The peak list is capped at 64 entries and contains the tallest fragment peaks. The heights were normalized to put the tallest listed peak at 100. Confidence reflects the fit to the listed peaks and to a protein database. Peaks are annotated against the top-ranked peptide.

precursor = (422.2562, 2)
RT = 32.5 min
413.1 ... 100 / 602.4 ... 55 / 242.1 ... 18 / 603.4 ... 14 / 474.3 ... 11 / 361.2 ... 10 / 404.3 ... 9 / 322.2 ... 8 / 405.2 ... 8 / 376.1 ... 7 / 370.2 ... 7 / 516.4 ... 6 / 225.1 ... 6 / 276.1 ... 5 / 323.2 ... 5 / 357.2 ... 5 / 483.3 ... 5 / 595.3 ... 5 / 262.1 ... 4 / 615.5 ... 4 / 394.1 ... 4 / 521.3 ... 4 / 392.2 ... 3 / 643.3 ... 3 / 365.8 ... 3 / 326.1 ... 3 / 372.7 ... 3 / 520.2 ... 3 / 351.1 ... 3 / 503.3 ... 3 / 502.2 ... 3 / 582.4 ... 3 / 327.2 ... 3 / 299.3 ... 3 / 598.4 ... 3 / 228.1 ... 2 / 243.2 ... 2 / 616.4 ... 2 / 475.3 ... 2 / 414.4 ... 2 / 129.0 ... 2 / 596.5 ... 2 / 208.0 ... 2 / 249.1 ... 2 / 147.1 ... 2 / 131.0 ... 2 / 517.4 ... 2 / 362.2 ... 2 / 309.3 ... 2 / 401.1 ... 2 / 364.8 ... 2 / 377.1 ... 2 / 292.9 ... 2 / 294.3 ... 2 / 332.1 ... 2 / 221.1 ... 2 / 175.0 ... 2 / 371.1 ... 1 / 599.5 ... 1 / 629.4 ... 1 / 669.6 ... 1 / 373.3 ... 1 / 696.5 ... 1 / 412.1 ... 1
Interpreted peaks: {"262.1": "y2", "361.2": "y3", "474.3": "y4", "602.4": "y5", "242.1": "b2", "370.2": "b3", "483.3": "b4", "582.4": "b5", "225.1": "b2-NH3", "413.1": "prec-H2O 2+", "362.2": "y3 M+1", "371.1": "b3 M+1", "475.3": "y4 M+1", "603.4": "y5 M+1"}
Top hit: LQQIVSR
Match probability: 99%
Not ruled out: none
Modified residues: none
Chemical formula: C36H66N12O11
Calculated monoisotopic mass: 842.4974 Da
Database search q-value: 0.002
From protein: Amidohydrolase (HNR31_001580, A0A7W0C050)
Taxon: Thermaerobacillus caldiproteolyticus
Observed mass: 842.498 Da

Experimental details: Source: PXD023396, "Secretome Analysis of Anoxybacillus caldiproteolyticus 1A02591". The analysed material came from Thermaerobacillus caldiproteolyticus. The sample: strain: 1A02591; material: culture supernatant (secretome); medium: casein medium (0.3% casein, 0.2% yeast extract, artificial seawater, pH 7.5); time: 12 h growth at 55°C; extract: TCA/acetone precipitated proteins, trypsin digest; genome: JAEILW000000000. Digest: trypsin. Instrument and fragmentation method: LTQ Orbitrap Elite, CID. Fragment m/z values are accurate only to about 0.5.